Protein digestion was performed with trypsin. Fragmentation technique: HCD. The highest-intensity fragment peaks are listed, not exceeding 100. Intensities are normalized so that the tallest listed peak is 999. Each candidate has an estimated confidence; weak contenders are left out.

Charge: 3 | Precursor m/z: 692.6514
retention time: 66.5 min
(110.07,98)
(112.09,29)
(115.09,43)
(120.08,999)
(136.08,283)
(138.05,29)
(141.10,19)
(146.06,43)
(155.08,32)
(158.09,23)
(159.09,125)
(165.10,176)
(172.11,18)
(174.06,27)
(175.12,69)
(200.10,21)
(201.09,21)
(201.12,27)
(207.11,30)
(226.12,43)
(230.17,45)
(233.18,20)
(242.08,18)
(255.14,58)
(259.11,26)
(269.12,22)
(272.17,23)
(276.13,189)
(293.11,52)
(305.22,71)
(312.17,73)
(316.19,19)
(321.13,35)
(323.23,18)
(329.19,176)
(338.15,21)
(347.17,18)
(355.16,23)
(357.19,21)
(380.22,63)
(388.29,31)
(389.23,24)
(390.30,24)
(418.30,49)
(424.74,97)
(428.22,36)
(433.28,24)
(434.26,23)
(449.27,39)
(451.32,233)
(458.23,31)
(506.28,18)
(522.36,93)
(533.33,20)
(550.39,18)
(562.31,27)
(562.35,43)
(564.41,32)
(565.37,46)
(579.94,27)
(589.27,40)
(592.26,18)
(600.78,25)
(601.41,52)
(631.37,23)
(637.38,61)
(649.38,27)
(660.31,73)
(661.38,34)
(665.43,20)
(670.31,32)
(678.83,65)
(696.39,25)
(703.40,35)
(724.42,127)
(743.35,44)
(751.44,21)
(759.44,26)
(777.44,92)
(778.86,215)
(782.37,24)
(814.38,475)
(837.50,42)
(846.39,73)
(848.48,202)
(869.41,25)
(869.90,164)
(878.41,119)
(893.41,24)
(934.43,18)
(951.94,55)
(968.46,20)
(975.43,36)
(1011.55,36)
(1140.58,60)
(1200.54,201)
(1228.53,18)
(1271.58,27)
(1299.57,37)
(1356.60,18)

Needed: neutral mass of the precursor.
Using (m/z − 1.00728) × 3, the mass is 2074.932 Da.

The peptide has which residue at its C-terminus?
Arginine, R.

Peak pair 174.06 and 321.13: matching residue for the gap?
Subtraction gives 147.07, which matches the residue mass of phenylalanine (F) (147.07).

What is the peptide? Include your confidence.
[Acetyl]-MFQAAERPQEWAMEGPR
ID confidence: very strong
Alternative assignments: nothing close

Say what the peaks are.
imm R-NH3 112.09; imm F 120.08; a1 146.06; int(GP) 155.08; y1-NH3 158.09; imm W 159.09; y3++ 165.10; int(QA-CO) 172.11; b1 174.06; y1 175.12; int(QA) 200.10; int(AE) 201.09; int(PQ) 226.12; y2-NH3 255.14; y2 272.17; int(FQ) 276.13; y3-NH3 312.17; b2 321.13; y3 329.19; int(FQA) 347.17; int(PQE) 355.16; int(AER) 357.19; int(AAER) 428.22; y4 458.23; y5 589.27; y10-NH3++ 592.26; y10++ 600.78; y6 660.31; y11-NH3++ 670.31; y11++ 678.83; y12++ 743.35; y13++ 778.86; y14++ 814.38; y7 846.39; y15-H2O++ 869.41; y15-NH3++ 869.90; y15++ 878.41; y16++ 951.94; y8 975.43; y10 1200.54

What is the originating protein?
NF-kappa-B inhibitor alpha (NFKBIA, P25963), residues 1 to 17.

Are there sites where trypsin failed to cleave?
It has none.

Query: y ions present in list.
y1, y2, y3, y4, y5, y6, y7, y8, y10, y11, y12, y13, y14, y15 and y16.

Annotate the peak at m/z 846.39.
The m/z 846.39 peak is y7, meaning the last 7 residues (WAMEGPR), charge 1+.